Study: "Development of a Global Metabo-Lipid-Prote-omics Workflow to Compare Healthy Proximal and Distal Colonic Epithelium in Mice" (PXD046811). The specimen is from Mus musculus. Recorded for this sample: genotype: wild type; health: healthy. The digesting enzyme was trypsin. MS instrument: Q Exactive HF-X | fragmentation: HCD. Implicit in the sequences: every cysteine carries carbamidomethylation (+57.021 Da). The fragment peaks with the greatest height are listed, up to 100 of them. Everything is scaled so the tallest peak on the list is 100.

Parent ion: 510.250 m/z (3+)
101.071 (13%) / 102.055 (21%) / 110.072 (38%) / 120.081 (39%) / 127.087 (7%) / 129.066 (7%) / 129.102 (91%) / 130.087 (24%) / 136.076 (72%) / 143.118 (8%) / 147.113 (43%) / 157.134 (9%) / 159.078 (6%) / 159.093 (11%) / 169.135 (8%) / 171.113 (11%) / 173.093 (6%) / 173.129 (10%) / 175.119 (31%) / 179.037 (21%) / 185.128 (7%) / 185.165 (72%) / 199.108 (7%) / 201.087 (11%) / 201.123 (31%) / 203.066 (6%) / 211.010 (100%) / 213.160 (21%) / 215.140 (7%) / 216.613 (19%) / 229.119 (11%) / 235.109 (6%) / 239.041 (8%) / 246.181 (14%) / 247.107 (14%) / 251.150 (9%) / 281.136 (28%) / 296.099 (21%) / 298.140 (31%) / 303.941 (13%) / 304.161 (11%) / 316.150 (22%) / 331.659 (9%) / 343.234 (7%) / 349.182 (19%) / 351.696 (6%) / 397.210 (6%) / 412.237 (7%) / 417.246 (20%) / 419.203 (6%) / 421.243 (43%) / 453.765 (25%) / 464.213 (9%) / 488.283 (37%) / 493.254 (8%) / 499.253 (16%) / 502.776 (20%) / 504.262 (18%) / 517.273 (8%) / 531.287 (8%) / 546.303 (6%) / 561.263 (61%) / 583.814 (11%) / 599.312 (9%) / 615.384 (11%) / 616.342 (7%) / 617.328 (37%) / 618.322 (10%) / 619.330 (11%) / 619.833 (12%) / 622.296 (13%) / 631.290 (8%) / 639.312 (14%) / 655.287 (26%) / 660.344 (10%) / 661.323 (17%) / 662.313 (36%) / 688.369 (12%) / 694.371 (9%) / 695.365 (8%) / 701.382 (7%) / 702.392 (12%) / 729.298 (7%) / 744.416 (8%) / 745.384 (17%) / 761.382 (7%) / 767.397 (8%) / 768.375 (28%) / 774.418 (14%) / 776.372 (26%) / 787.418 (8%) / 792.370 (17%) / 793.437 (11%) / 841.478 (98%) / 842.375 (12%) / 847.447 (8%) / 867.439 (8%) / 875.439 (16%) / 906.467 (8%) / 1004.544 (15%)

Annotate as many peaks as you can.
102.06: immonium E, 110.07: immonium H, 175.12: y1, 251.15: b2, 281.14: y5^2, 331.66: y6^2, 349.18: y3, 464.21: y4, 493.25: y9-H2O^2, 561.26: y5, 631.29: y12-NH3^2, 655.29: b6, 662.31: y6, 761.38: y7, 768.38: b7, 867.44: b8

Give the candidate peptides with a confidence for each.
1. IHGMSELVTPDSSR | 0.90

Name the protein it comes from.
Distal membrane-arm assembly complex protein 2 (Dmac2, Q9D7K5), residues 22 to 35.

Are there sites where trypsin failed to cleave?
No missed sites.

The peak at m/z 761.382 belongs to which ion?
m/z 761.382 is due to y7, that is, the last 7 residues (VTPDSSR), charge 1+.